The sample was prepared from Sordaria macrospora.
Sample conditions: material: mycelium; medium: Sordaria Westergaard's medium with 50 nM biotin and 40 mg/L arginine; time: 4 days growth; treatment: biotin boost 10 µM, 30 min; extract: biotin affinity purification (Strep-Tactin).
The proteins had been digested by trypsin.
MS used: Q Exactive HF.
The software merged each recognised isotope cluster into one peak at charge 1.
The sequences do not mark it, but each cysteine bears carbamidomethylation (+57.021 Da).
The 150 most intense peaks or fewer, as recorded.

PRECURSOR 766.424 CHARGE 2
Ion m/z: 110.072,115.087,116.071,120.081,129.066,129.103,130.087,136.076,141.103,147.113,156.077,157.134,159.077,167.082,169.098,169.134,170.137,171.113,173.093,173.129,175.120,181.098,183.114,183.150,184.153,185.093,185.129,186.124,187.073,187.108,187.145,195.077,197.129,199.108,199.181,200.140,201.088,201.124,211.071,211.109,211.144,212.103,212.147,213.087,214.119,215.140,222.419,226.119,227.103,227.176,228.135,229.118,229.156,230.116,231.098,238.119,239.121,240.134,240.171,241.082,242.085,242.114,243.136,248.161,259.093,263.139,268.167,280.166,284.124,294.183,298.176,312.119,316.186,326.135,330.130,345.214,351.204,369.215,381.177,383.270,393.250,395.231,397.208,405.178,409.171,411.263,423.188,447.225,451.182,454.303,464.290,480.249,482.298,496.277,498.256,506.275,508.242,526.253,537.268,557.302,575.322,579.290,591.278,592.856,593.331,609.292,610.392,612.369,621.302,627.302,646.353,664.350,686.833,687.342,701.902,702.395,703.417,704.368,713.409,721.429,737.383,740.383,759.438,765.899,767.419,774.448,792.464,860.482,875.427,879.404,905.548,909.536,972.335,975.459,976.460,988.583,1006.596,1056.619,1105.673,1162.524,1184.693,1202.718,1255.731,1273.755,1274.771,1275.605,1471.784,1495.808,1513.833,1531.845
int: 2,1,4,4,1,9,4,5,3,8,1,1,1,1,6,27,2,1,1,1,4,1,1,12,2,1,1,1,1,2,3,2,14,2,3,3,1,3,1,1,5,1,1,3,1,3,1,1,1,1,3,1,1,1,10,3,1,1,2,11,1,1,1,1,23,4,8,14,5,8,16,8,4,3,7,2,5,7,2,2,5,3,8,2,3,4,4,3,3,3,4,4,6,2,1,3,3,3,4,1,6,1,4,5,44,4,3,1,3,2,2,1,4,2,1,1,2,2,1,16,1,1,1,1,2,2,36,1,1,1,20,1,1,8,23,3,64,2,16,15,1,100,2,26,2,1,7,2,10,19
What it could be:
1. EEAPVTIAKPTTFK (99%)
Mods: none | Formula: C70H114N16O22 | Calculated monoisotopic mass: 1530.8294 Da | Protein: Biotin carboxylase (SMACR_09567, A0A8S8ZG96) | Protein positions: 322-335 | Species: Sordaria macrospora | Termini: one end was not made by the enzyme
Marked peaks:
m/z 120.081: Imm-F
m/z 129.103: y1-18
m/z 130.087: y1-17
m/z 141.103: int AP-28
m/z 147.113: y1
m/z 157.134: int IA-28
m/z 169.098: int AP
m/z 169.134: int PV-28
m/z 170.137: int PV-28 13C
m/z 171.113: int PT-28
m/z 173.093: int EA-28
m/z 173.129: int VT-28
m/z 181.098: int PT-18
m/z 183.114: int VT-18
m/z 185.129: int IA
m/z 187.145: int TI-28
m/z 197.129: int PV
m/z 199.108: int PT
m/z 200.140: int AK
m/z 201.088: int EA
m/z 201.124: int VT
m/z 215.140: int TI
m/z 231.098: a2
m/z 241.082: b2-18
m/z 242.085: b2-18 13C
m/z 259.093: b2
m/z 268.167: int APV
m/z 280.166: int PVT-18
m/z 294.183: y2
m/z 298.176: int PVT
m/z 312.119: b3-18
m/z 330.130: b3
m/z 369.215: int APVT
m/z 395.231: y3
m/z 397.208: int EAPV
m/z 409.171: b4-18
m/z 411.263: int PVTI
m/z 447.225: int PTTF
m/z 482.298: int PVTIA
m/z 496.277: y4
m/z 498.256: a5
m/z 508.242: b5-18
m/z 526.253: b5
m/z 575.322: y5-18
m/z 592.856: y11-18^2+
m/z 593.331: y5
m/z 609.292: b6-18
m/z 610.392: int PVTIAK
m/z 627.302: b6
m/z 701.902: y13^2+
m/z 703.417: y6-18
m/z 721.429: y6
m/z 740.383: b7
m/z 774.448: y7-18
m/z 792.464: y7
m/z 905.548: y8
m/z 988.583: y9-18
m/z 1006.596: y9
m/z 1105.673: y10
m/z 1202.718: y11
m/z 1255.731: y12-18
m/z 1273.755: y12
m/z 1531.845: precursor